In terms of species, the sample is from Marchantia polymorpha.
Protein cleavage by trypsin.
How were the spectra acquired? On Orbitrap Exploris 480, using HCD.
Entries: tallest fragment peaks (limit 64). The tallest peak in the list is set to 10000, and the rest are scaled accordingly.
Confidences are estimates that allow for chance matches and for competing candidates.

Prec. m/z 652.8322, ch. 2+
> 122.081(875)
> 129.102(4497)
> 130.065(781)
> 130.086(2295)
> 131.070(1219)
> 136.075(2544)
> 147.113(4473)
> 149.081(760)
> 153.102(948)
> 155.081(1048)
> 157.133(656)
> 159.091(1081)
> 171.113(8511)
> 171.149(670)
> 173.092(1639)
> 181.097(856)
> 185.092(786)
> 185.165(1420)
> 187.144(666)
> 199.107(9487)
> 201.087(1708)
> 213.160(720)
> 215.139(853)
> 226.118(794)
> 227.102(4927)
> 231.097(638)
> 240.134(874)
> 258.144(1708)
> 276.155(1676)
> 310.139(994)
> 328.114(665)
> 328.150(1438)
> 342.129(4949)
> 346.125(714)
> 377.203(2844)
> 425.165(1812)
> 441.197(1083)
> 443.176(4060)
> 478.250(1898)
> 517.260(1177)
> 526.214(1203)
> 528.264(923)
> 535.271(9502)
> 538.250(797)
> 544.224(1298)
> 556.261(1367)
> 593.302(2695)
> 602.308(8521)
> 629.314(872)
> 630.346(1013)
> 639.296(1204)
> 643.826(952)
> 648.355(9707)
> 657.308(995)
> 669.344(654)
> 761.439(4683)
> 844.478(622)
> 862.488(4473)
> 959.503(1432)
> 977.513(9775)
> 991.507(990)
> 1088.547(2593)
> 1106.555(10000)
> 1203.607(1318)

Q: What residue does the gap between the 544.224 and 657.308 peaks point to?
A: The difference is 113.084, which corresponds to leucine or isoleucine (L/I), residue mass 113.084.

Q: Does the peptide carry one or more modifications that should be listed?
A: No, none to report.

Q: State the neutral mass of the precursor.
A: 1303.650 Da, which is the difference m/z − 1.00728 multiplied by 2.

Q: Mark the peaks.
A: y10 (1106.555) | y9 (977.513) | y6 (648.355) | y5 (535.271) | b2 (199.107) | y11^2 (602.308) | a2 (171.113) | int. PED (342.129) | int. PE (227.102) | y7 (761.439) | y1-18 (129.102) | y1 (147.113) | y8 (862.488) | b4 (443.176) | y3 (377.203) | y11-18^2 (593.302) | y10-18 (1088.547) | y1-17 (130.086) | y4 (478.250) | b4-18 (425.165) | y2-18 (258.144) | y2 (276.155) | b3 (328.150) | y9-18 (959.503) | int. PEDTI (556.261) | y11 (1203.607) | b5 (544.224) | b6-18 (639.296) | b5-18 (526.214) | y5-18 (517.260) | y6-18 (630.346) | b6 (657.308) | b3-18 (310.139) | p-18^2 (643.826) | a6 (629.314) | b2-18 (181.097) | int. TI (215.139) | int. EDT (346.125) | int. TI-28 (187.144) | int. EDT-18 (328.114) | int. PEDTIL (669.344) | int. TE (231.097) | y8-18 (844.478)

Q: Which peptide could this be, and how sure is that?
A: TPEDTILGTTEK [0.99]